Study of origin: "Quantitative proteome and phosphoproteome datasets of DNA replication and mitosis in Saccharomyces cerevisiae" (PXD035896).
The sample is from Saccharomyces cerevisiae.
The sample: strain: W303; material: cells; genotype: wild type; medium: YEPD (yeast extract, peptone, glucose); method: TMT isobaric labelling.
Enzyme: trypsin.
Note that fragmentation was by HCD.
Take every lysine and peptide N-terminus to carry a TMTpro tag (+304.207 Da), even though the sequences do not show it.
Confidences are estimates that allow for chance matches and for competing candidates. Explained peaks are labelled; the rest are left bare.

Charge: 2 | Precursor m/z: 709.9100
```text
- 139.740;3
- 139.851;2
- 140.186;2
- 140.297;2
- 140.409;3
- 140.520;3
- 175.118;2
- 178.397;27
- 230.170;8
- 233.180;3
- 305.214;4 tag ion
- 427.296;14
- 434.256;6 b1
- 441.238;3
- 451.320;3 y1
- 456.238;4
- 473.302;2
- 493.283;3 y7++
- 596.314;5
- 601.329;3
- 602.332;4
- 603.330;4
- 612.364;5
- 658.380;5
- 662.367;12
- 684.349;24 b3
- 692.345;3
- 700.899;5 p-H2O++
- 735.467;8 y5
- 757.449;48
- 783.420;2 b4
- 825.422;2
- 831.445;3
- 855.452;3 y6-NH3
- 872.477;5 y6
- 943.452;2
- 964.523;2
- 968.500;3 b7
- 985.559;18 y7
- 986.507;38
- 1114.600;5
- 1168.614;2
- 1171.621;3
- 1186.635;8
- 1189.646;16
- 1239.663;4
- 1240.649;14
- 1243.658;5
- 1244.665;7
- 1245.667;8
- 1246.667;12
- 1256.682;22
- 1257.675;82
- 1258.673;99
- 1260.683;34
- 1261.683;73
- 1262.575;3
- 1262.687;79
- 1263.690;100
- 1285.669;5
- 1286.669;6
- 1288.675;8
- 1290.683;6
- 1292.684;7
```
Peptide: EIDVAGGK and a sodium ion in place of a proton (+21.982 Da), position not fixed by the fragments
ID confidence: 0.40
Could also be: other (0.60)